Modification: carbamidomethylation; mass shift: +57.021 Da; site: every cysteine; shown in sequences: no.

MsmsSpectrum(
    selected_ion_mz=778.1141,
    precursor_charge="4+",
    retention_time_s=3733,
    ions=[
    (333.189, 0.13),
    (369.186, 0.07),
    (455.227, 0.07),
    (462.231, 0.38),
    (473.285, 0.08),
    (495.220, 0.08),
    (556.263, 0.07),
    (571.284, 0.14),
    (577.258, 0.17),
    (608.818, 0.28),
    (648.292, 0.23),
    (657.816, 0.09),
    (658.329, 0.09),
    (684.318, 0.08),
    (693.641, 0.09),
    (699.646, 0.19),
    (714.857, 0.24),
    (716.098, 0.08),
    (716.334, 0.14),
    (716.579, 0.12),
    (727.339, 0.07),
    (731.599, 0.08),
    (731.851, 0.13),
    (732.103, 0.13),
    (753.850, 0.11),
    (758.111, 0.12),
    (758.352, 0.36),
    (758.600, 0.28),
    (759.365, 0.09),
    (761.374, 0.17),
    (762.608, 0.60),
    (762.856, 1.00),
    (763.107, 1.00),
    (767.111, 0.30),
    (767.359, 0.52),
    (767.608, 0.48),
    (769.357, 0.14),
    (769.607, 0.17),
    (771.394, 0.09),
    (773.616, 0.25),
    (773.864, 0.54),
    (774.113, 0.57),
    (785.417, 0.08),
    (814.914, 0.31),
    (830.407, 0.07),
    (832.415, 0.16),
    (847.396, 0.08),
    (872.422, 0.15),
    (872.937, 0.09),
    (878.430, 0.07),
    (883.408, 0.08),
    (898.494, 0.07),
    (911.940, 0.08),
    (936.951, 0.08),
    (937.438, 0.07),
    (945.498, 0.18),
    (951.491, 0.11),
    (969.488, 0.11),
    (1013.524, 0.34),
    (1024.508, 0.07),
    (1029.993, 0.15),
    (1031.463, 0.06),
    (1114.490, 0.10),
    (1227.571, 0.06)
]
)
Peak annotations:
333.189 y3+ +ASR
462.231 y4+ +E
577.258 y5+ +D
648.292 y6+ +A
761.374 y7+ +L
832.415 y8+ +A
945.498 y9+ +L
608.818 y11++ +RD
714.857 y13++ +PD
771.394 y14++ +L
814.914 y15++ +S
872.422 y16++ +D
936.951 y17++ +E
1029.993 y18++ +W
937.438 y24+++
731.599 y25++++ +L
571.284 b5+
785.417 b7+ +TI
898.494 b8+ +L
883.408 b23+++
657.816 y12-NH3++
773.616 prec-H2O++++
773.864 prec-NH3++++
369.186 int PDR
731.851 y25++++ M+1
732.103 y25++++ M+2
774.113 prec-NH3++++ M+1
Best candidate: GELRDTILDWEDSLPDRDLALADEASR, carrying a calcium ion in place of two protons (+37.947 Da) at an undetermined site (prob. 90%)
Organism: Homo sapiens | Precursor neutral mass: 3108.427 Da

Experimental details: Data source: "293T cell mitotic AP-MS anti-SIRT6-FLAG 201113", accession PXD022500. Organism: Homo sapiens. The study asks how SIRT6 and the anaphase-promoting complex (APC/C) regulate each other during mitosis. HEK293T cells stably expressing FLAG-tagged SIRT6 or an empty vector were arrested in mitosis with paclitaxel, and anti-FLAG immunoprecipitates were analysed by affinity purification mass spectrometry to find SIRT6 interaction partners. Conditions of this sample: strain: HEK293T; material: cells; treatment: paclitaxel (mitotic arrest); time: mitosis; medium: DMEM with 10% fetal bovine serum; extract: anti-FLAG immunoprecipitation, in-gel digest. enzyme=trypsin. Acquisition: HCD on Q Exactive HF.